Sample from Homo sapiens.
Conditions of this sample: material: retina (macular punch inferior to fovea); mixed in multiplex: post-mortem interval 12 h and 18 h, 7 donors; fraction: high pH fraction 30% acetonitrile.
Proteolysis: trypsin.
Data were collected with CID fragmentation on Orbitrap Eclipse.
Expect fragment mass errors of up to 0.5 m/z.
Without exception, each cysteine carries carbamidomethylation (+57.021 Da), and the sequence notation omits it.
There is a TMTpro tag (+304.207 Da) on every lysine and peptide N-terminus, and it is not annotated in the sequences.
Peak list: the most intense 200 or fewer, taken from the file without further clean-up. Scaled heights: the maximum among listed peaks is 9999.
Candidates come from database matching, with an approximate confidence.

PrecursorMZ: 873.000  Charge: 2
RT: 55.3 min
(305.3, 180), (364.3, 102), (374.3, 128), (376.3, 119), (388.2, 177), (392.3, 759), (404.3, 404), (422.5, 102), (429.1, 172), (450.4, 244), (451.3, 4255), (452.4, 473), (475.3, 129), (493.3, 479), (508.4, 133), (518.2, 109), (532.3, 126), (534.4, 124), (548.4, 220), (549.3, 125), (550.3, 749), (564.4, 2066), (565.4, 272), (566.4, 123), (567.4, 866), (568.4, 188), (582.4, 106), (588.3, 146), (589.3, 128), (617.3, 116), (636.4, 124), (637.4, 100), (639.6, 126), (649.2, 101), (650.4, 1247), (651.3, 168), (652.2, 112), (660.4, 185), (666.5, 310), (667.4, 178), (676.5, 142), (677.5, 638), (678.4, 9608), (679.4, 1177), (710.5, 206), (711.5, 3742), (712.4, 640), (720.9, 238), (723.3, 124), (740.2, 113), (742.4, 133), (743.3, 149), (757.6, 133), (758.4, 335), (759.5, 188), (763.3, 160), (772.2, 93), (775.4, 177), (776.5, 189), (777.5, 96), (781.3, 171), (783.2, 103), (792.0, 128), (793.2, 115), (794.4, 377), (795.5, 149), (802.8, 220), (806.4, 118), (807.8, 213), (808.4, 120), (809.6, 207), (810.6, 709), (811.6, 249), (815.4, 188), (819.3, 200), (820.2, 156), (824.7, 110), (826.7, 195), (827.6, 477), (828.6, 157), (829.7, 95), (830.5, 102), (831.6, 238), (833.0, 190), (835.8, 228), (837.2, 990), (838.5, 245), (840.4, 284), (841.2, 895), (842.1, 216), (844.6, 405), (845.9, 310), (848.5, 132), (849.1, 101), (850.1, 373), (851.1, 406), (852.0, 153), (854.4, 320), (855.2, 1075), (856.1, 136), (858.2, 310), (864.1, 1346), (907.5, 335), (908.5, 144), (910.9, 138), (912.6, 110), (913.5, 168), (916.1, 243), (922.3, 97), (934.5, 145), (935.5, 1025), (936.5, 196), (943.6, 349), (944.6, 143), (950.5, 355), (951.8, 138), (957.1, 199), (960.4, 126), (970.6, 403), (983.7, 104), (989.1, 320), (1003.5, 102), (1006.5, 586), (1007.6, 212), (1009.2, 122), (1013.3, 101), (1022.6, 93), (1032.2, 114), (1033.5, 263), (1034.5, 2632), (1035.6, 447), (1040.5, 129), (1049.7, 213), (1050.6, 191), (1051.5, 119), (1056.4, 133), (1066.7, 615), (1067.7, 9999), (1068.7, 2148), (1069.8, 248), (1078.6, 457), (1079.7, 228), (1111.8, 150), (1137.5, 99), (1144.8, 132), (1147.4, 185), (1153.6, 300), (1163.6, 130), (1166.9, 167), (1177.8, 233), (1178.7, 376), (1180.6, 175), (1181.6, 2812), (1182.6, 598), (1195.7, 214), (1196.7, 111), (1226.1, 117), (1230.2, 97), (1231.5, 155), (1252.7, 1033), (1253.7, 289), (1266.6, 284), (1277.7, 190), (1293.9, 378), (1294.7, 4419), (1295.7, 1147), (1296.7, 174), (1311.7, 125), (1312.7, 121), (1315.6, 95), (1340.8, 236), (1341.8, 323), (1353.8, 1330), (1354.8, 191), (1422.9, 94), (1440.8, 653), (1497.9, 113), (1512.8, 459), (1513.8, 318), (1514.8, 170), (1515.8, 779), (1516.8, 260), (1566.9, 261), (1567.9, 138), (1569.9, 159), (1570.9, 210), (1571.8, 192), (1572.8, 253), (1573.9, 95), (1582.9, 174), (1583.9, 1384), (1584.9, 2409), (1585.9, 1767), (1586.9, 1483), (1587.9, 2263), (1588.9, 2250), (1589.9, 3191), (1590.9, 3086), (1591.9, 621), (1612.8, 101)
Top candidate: STGQPCVFIK [99%]
PTMs: only the fixed ones | Elemental formula: C66[13C]14H131N15[15N]4O21S | Monoisotopic mass: 1743.9839 Da | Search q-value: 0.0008 | Source protein: Sodium/potassium-transporting ATPase subunit beta-2 (ATP1B2, P14415) | Location: 172-181 | Specificity: one end was not made by the enzyme | Residues whose order the peaks leave open: none
Matched peaks:
451.3  y1
564.4  y2
711.5  y3
810.6  y4
970.6  y5
1067.7  y6
1195.7  y7
1252.7  y8
1353.8  y9
677.5  y9^2
392.3  b1
493.3  b2
550.3  b3
678.4  b4
935.5  b6
1034.5  b7
1181.6  b8
1294.7  b9
1049.7  y6-H2O
1178.7  y7-NH3
758.4  b5-NH3
650.4  a4
907.5  a6
1153.6  a8
864.1  parent-H2O^2
452.4  y1+i
565.4  y2+i
679.4  b4+i
712.4  y3+i
759.5  b5-NH3+i
811.6  y4+i
936.5  b6+i
1035.6  b7+i
1068.7  y6+i
1182.6  b8+i
1196.7  y7+i
1253.7  y8+i
1295.7  b9+i
1354.8  y9+i